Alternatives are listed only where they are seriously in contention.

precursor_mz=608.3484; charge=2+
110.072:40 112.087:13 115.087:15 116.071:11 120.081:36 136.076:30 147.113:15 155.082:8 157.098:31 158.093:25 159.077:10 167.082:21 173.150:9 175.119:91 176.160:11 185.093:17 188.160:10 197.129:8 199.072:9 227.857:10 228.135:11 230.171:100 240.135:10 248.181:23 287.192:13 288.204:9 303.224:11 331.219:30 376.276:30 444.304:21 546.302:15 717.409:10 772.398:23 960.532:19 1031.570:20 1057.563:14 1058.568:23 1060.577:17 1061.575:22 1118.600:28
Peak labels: 175.12 = y1 | 288.20 = y2 | 546.30 = y5 | 772.40 = y7 | 331.22 = b1 | 444.30 = b2 | 158.09 = y1-NH3 | 303.22 = a1 | 112.09 = immonium R-NH3 | 230.17 = whole tag
Match: [TMT6plex]-TLPEGSNLR [high]
Precursor mass error: +0.0 ppm
Bonds covered: 5 of 8
Protein match: SD16537p (rictor, Q7YU91)
Species: Drosophila melanogaster

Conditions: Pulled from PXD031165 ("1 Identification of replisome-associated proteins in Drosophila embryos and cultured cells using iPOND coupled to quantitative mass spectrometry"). Sample organism: Drosophila melanogaster. The sample: extract: iPOND streptavidin pull-down of EdU-labelled nascent chromatin; multiplexed conditions: EdU pulse and thymidine chase replicates. Proteins were digested with trypsin. Fragmentation was done with HCD.